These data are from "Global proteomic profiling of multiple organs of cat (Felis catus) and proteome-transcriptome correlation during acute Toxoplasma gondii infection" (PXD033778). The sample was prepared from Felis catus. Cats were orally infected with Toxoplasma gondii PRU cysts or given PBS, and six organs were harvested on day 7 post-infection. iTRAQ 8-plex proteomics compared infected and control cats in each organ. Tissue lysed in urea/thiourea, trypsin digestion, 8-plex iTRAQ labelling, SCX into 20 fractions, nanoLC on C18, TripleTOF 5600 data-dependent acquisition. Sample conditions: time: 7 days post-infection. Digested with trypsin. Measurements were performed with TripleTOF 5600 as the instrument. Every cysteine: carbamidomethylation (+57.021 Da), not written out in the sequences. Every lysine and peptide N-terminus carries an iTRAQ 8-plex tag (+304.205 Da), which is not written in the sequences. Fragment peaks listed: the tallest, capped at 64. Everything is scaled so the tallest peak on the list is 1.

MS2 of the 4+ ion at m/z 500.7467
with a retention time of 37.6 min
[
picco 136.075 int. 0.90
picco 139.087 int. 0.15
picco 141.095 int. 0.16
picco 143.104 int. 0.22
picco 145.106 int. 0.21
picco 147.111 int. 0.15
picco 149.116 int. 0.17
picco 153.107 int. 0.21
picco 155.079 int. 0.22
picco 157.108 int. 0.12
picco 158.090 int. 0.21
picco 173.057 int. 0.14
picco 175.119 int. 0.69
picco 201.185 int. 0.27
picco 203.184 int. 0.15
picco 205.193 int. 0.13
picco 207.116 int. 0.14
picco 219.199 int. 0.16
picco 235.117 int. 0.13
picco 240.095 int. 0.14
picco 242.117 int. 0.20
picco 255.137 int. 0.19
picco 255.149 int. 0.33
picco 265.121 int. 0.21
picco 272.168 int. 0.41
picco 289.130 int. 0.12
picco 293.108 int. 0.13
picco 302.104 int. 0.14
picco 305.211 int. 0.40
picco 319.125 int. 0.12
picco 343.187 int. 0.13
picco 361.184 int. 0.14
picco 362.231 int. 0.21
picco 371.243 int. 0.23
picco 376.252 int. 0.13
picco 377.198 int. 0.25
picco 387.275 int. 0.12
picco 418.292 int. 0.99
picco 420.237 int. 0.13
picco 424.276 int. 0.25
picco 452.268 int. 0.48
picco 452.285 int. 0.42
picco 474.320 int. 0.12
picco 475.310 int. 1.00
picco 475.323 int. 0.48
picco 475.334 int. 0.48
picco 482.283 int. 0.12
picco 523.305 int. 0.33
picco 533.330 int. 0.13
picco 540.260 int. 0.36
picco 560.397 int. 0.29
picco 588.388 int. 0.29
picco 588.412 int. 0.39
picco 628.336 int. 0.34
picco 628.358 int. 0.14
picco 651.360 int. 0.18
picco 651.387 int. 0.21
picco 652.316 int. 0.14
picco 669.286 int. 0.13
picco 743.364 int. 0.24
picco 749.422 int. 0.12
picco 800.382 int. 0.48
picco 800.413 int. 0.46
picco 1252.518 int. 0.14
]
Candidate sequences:
#1 FAQPGSFEYEYAMR [good]
Chemical formula: C85[13C]7H130N21[15N]O26S; Mass error: +6.2 ppm; Share of listed intensity explained: 22%; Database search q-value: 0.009; Protein match: RRM domain-containing protein (NONO, A0ABI7X1L1); Location: 256-269; Order not fixed by the main ion series: A2-Q3, G5-E10, A12-M13
Peaks accounted for:
y_1 +R 175.119
y_3 +AM 377.198
y_4 +Y 540.260
y_10 1252.518
b_1 +F 452.285
b_3 +AQ 651.387
y_1-H2O 157.108
y_1-NH3 158.090
y_2-NH3 289.130
immonium Y 136.075
intact tag 305.211